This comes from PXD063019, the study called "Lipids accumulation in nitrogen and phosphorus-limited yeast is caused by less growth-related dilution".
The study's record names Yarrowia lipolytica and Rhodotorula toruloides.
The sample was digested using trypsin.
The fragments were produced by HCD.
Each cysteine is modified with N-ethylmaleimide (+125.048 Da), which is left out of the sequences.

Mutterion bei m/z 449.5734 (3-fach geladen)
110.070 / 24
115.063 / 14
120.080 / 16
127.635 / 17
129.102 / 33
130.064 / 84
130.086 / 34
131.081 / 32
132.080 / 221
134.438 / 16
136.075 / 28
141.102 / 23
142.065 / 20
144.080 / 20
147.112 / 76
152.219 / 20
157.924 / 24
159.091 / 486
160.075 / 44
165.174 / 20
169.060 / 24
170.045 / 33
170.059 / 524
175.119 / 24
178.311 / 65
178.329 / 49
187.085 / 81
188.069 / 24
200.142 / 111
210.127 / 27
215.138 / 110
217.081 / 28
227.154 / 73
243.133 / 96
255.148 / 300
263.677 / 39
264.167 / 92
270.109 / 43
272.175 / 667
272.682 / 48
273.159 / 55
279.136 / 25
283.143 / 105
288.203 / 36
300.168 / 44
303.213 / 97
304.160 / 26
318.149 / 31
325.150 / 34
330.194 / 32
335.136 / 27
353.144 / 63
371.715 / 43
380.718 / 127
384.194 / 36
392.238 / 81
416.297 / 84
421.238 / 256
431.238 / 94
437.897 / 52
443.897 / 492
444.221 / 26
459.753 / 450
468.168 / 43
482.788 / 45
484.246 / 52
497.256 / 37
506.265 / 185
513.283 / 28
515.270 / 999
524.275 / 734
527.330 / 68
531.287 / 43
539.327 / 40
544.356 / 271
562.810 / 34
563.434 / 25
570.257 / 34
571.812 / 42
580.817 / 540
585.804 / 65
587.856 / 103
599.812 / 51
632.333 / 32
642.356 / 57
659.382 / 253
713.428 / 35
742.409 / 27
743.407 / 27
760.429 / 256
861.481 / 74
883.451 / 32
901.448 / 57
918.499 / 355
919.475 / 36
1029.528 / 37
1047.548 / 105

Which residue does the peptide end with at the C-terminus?
K (lysine).

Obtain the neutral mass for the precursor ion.
1345.698 Da, obtained as 3 × (m/z − 1.00728).

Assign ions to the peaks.
515.27 y9-H2O++; 524.28 y9++; 272.18 a2+; 580.82 y10++; 443.90 prec-NH3+++; 159.09 W immonium; 459.75 y8++; 918.50 y8+; 544.36 y4+; 760.43 y6+; 659.38 y5+; 380.72 y6++; 200.14 y3-NH3++; 215.14 internal IE-CO; 1047.55 y9+; 303.21 y2+; 243.13 internal IE; 431.24 y7++; 264.17 y4-NH3++; 416.30 y3+; 147.11 y1+; 861.48 y7+; 527.33 y4-NH3+; 642.36 y5-NH3+; 272.68 y4++; 300.17 b2+; 371.72 y6-H2O++; 571.81 y10-H2O++; 1029.53 y9-H2O+; 130.09 y1-NH3+; 129.10 y1-H2O+; 330.19 y5++; 217.08 internal TD; 743.41 y6-NH3+

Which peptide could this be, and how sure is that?
WIEGTTDQLRK (prob. 99%)

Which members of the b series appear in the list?
b2.

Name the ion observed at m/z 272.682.
The peak at m/z 272.682 is assigned to y4++, which represents the last 4 residues (QLRK), charge 2+.